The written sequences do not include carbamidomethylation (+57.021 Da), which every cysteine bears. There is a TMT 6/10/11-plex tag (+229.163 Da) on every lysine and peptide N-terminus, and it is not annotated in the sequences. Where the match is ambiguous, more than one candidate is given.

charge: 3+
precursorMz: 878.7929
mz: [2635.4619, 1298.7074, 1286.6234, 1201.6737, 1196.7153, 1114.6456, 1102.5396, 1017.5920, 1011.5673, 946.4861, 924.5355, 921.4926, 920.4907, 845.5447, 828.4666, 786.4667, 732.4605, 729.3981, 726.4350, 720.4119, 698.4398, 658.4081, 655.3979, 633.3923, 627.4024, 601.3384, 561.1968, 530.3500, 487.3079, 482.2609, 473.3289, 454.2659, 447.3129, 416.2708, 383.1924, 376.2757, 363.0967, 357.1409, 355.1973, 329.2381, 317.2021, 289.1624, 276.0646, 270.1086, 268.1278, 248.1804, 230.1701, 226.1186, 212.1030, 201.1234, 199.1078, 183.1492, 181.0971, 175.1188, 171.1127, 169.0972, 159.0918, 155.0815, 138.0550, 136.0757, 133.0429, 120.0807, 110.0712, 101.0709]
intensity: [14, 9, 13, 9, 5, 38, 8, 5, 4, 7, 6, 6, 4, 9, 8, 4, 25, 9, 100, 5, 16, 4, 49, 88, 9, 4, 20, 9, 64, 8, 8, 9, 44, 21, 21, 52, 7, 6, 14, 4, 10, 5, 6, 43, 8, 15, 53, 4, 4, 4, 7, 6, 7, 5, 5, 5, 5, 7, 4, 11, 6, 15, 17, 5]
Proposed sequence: SVAPAAPTSCDFSPGDLVWAK
How sure: firm, 99%
Modified residues: only the fixed ones
Molecular formula: C113[13C]8H186N26[15N]2O35S
Calculated monoisotopic mass: 2633.3565 Da
Precursor mass error: +0.1 ppm
Share of listed intensity explained: 79%
Backbone bonds with an ion: 16 of 20
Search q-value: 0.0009
Protein's organism: Homo sapiens
Residues whose order the peaks leave open: P4-A5, P7-T8, C10-D11, G15-D16
Peak labels: Imm-F at 120.0807, Imm-C(cam) at 133.0429, PG internal at 155.0815, Imm-W at 159.0918, AP internal at 169.0972, VA internal at 171.1127, PT-H2O internal at 181.0971, PT internal at 199.1078, whole tag at 230.1701, PGD internal at 270.1086, CD internal at 276.0646, b1 at 317.2021, SPGD internal at 357.1409, SCD internal at 363.0967, y1 at 376.2757, PGDL internal at 383.1924, b2 at 416.2708, y2 at 447.3129, PGDLV internal at 482.2609, b3 at 487.3079, PTSCD internal at 561.1968, y9 2+ at 601.3384, a5 at 627.4024, y3 at 633.3923, b5 at 655.3979, a6 at 698.4398, b6 at 726.4350, y4 at 732.4605, y5 at 845.5447, b8 at 924.5355, b9 at 1011.5673, y7 at 1017.5920, y8 at 1114.6456, y9 at 1201.6737, b11 at 1286.6234

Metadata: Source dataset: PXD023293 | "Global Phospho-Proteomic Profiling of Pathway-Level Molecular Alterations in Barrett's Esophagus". The analysed material came from Homo sapiens. Recorded for this sample: material: esophageal biopsy; multiplexed: Barrett's esophagus, paired adjacent normal and non-Barrett's control biopsies. The peptides come from proteins digested with trypsin. Mass spectrometer: Q Exactive HF-X. These are deconvoluted peaks, so an ion of higher charge, the precursor included, can appear at its 1+ m/z.